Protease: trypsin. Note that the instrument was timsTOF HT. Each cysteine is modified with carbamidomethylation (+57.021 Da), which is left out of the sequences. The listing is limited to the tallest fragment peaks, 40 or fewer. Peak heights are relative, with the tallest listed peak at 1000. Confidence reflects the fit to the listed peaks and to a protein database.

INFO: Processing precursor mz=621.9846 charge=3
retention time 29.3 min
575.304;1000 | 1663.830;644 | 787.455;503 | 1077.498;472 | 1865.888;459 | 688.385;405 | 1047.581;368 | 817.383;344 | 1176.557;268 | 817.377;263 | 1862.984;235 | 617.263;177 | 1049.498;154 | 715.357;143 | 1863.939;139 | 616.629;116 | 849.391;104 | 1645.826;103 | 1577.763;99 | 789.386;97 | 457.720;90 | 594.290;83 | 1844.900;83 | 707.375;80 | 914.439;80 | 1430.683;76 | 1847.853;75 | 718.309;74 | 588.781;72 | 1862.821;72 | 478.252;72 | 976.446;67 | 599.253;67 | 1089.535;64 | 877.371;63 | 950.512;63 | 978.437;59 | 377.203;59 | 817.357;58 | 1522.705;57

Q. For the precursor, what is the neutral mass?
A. 1862.932 Da [(m/z − 1.00728) × 3].

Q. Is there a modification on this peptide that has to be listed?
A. No reportable modification.

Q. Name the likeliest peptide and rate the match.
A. VTPHHGGMPYVLPTETK (99%)

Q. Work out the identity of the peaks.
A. 377.203 -> y3, 457.720 -> b9++, 478.252 -> y4, 575.304 -> y5, 588.781 -> b11++, 617.263 -> int PHHGGM, 688.385 -> y6, 715.357 -> y13++, 787.455 -> y7, 789.386 -> a8, 817.377 -> b8, 914.439 -> b9, 950.512 -> y8, 1047.581 -> y9, 1049.498 -> a10, 1077.498 -> b10, 1176.557 -> b11, 1645.826 -> y15-H2O, 1663.830 -> y15, 1863.939 -> parent

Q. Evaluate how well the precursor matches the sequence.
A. With a calculated m/z of 621.9856, the error comes to -1.6 ppm.

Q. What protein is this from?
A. Dipeptidase (D1632_11860, A0A3M7L6U5), residues 363 to 379.